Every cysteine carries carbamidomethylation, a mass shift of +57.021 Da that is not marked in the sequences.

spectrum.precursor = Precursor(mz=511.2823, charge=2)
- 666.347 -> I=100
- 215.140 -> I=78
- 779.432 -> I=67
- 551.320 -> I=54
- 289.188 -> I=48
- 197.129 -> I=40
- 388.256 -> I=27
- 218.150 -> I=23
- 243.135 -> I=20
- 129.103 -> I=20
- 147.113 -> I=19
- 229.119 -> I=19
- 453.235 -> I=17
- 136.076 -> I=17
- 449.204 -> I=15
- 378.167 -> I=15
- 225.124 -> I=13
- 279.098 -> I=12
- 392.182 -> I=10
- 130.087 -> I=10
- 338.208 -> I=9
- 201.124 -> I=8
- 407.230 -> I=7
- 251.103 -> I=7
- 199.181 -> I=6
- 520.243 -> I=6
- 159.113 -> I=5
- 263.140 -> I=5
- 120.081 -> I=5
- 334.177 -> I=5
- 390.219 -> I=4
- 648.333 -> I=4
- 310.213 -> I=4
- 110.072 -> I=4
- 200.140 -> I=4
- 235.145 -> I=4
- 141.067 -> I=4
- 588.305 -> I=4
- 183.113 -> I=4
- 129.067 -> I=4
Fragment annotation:
ion	m/z
y_1-H2O	129.10
y_1-NH3	130.09
imm. Y	136.08
y_1	147.11
y_2-H2O	200.14
y_2-NH3	201.12
a_2	215.14
y_2	218.15
b_2-H2O	225.12
internal LD	229.12
internal YV-CO	235.15
b_2	243.14
internal DY-CO	251.10
internal YV	263.14
internal DY	279.10
y_3	289.19
internal YVA	334.18
b_3-H2O	338.21
internal DYV	378.17
y_4	388.26
y_7++	390.22
internal LDY	392.18
internal DYVA	449.20
b_4-H2O	453.24
y_5	551.32
y_6-H2O	648.33
y_6	666.35
y_7	779.43
Candidates:
* ELLDYVAAK (confidence 0.99)
Molecular formula: C47H76N10O15
Precursor error: +0.9 ppm
Intensity explained: 87%
Backbone bonds with an ion: 7 of 8
Species: Homo sapiens
Measured neutral mass: 1020.550 Da
Stretches of unproven order: E1-L2

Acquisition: Sample from Homo sapiens. Precursors were fragmented using HCD.